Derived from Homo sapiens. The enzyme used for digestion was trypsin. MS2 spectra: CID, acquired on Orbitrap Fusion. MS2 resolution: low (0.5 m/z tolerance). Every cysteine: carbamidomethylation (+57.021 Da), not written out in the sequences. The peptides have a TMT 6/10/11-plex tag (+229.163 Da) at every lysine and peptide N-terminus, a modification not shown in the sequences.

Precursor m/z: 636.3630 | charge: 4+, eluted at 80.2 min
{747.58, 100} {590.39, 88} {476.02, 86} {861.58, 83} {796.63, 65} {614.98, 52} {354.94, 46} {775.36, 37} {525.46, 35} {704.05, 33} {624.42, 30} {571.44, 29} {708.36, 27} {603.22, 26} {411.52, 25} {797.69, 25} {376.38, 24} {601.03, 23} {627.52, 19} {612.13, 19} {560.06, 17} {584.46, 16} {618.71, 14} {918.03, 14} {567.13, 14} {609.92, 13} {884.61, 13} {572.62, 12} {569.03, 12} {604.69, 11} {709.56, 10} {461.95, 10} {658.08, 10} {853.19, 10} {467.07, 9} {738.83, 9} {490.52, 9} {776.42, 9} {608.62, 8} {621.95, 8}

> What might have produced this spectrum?
ILDHLEVSCNKPSTNK
Assignment confidence: 99%

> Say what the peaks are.
354.94 (b4++), 376.38 (y1), 411.52 (b5++), 476.02 (b6++), 490.52 (y2), 525.46 (b7++), 560.06 (b8-H2O++), 567.13 (y6++), 569.03 (b8++), 571.44 (b3), 572.62 (b3 M+1), 590.39 (b11+++), 704.05 (y8++), 708.36 (b4), 747.58 (y9++), 775.36 (y5), 776.42 (y5 M+1), 861.58 (y11++), 884.61 (b11++), 918.03 (y12++)

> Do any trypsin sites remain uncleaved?
No site was missed.

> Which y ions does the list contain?
y1, y2, y5, y6, y8, y9, y11 and y12.

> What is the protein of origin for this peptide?
HAUS augmin-like complex subunit 6 (HAUS6, Q7Z4H7), residues 735 to 750.

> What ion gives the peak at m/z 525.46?
m/z 525.46 = b7++; the first 7 residues (ILDHLEV), charge 2+.